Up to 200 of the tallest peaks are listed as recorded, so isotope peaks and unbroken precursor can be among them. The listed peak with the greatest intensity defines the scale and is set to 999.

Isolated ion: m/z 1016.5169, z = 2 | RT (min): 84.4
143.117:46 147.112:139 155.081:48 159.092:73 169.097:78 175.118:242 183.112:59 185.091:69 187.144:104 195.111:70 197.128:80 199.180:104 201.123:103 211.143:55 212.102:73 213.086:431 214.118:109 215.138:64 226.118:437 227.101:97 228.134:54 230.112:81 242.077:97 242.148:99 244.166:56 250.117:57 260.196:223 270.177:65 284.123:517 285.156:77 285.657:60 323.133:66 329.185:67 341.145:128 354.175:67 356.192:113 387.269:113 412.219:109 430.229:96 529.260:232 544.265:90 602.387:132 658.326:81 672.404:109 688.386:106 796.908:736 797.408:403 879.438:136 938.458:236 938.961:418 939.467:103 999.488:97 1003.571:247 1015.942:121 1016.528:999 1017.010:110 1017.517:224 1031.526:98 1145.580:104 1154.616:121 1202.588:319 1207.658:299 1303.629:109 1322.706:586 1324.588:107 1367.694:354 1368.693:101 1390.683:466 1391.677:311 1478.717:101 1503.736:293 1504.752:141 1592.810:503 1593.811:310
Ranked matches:
* DSGVGIISTGGETADLGDLVR 90%
Modifications: none
Error: +3.6 ppm
Share of listed intensity explained: 20%
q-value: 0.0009
Observed mass: 2031.019 Da
Peaks accounted for:
ion	m/z
y1	175.118
internal GVG	214.118
b3-H2O	242.077
b4-H2O	341.145
y3	387.269
b6	529.260
y6	672.404
y11	1145.580
y12	1202.588
y13	1303.629
y14	1390.683
y14 isotope	1391.677
y15	1503.736
y15 isotope	1504.752

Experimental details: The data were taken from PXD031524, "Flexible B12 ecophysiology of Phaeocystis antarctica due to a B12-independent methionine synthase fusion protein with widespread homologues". The sample was prepared from Phaeocystis antarctica. The proteins underwent trypsin digestion. Instrument for these spectra: Q Exactive.